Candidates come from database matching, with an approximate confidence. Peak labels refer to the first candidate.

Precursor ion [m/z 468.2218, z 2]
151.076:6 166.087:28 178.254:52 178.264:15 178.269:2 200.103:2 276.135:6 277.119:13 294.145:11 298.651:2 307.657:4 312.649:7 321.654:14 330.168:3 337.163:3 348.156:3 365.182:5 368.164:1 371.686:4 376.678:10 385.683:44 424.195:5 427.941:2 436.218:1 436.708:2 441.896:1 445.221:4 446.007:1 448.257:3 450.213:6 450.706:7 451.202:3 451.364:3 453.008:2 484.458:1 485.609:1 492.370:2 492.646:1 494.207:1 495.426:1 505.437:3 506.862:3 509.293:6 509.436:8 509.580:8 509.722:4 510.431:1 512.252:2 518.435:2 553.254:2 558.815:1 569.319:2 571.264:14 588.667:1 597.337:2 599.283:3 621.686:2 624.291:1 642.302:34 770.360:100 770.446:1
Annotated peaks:
* 166.09 = y(1)
* 200.10 = int AQ
* 276.14 = y(2)-H2O
* 277.12 = y(2)-NH3
* 294.15 = y(2)
* 312.65 = b(7)-H2O++
* 321.65 = b(7)++
* 337.16 = b(4)
* 348.16 = y(3)-NH3
* 365.18 = y(3)
* 376.68 = b(8)-H2O++
* 385.68 = b(8)++
* 424.20 = b(5)
* 512.25 = y(4)
* 553.25 = b(6)-H2O
* 571.26 = b(6)
* 599.28 = y(5)
* 624.29 = b(7)-H2O
* 642.30 = b(7)
* 770.36 = b(8)
Peptide call: GHAASFAQF
Assignment confidence: 99%
PTMs: none
Monoisotopic mass: 934.4297 Da
Precursor mass error: -0.7 ppm
Explained intensity: 63%
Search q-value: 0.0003
Observed mass: 934.429 Da
Residues the ladder does not order: G1-A4

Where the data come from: Sampled organism(s): Homo sapiens. Conditions of this sample: material: brain tumor tissue; clinical group: medulloblastoma; extract: HLA class I immunoprecipitation (W6/32). Undigested sample; no protease applied. Which instrument and fragmentation? Orbitrap Fusion Lumos and CID.